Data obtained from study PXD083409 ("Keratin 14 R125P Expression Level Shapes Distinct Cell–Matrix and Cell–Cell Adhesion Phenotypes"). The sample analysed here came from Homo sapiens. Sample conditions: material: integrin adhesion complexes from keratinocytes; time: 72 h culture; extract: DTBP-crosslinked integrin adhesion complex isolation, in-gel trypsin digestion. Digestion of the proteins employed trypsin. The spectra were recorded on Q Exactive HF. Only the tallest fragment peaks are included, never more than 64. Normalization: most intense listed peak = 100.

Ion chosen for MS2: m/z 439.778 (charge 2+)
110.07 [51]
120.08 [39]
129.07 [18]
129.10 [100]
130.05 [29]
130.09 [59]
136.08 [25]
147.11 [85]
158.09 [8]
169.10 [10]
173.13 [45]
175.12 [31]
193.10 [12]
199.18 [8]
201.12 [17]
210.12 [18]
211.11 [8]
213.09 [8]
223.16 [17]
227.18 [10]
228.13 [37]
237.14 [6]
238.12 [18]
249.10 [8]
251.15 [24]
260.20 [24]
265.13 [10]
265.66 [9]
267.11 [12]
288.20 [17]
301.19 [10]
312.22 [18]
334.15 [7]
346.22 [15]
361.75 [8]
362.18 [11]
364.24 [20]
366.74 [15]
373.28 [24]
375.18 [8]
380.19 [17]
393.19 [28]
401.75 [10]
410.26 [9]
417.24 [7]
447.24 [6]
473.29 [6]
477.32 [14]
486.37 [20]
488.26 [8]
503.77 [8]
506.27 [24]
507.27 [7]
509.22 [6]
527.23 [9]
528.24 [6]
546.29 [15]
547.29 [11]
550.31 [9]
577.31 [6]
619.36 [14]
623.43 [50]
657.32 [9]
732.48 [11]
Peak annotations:
| m/z | ion |
|---|---|
| 110.07 | imm. H |
| 129.07 | a1 |
| 129.10 | y1-H2O |
| 130.09 | y1-NH3 |
| 147.11 | y1 |
| 199.18 | internal IL-CO |
| 223.16 | internal HI-CO |
| 227.18 | internal IL |
| 228.13 | a2 |
| 237.14 | internal VH |
| 238.12 | b2-H2O |
| 251.15 | internal HI |
| 260.20 | y2 |
| 312.22 | y5(2+) |
| 361.75 | y6(2+) |
| 364.24 | internal HIL |
| 373.28 | y3 |
| 375.18 | b3-H2O |
| 393.19 | b3 |
| 477.32 | internal HILL |
| 486.37 | y4 |
| 488.26 | b4-H2O |
| 506.27 | b4 |
| 619.36 | b5 |
| 623.43 | y5 |
Likeliest peptide: (+42.01)-NVHILLK 80%
Observed mass: 877.541 Da